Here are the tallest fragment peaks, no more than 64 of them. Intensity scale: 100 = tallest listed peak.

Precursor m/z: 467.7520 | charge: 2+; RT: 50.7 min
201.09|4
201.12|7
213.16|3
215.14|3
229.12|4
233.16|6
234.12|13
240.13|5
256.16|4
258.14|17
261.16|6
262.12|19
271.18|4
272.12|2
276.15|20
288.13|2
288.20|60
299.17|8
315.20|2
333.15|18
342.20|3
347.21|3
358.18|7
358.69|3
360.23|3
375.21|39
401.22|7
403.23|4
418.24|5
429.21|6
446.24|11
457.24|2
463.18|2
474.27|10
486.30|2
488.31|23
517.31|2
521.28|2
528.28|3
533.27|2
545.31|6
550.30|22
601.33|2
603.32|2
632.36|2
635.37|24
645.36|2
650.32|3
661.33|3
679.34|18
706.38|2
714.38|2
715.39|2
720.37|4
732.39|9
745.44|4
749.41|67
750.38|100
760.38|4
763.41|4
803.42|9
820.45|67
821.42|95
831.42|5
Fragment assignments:
ion	m/z
y2+ +RL	288.20
y4+ +DF	550.30
y5+ +E	679.34
y6+ +A	750.38
y7+ +A	821.42
b3+ +LAA	256.16
y2-NH3+	271.18
y3-NH3+	418.24
y4-NH3+	533.27
y5-H2O+	661.33
int AE	201.09
int AAE	272.12
int AEDF	463.18
Proposed sequence: LAAEDFRL
ID confidence: near certain
Other possibilities: n/a
Modifications: none
Share of listed intensity explained: 40%
Measured neutral mass: 933.489 Da

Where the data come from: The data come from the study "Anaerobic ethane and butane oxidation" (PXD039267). Two anaerobic bioreactor enrichments seeded with wastewater sludge were fed ethane or butane with nitrate to study nitrate-dependent oxidation of short-chain gaseous alkanes by "Ca. Alkanivorans nitratireducens". Metaproteomics was done on biomass taken in Phase 1 (nitrate reduction to nitrite and dinitrogen) and Phase 2 (nitrite reduction to ammonium and dinitrogen) of batch tests for each reactor. Digestion protease: trypsin. The instrument was Q Exactive, and the fragmentation method was HCD.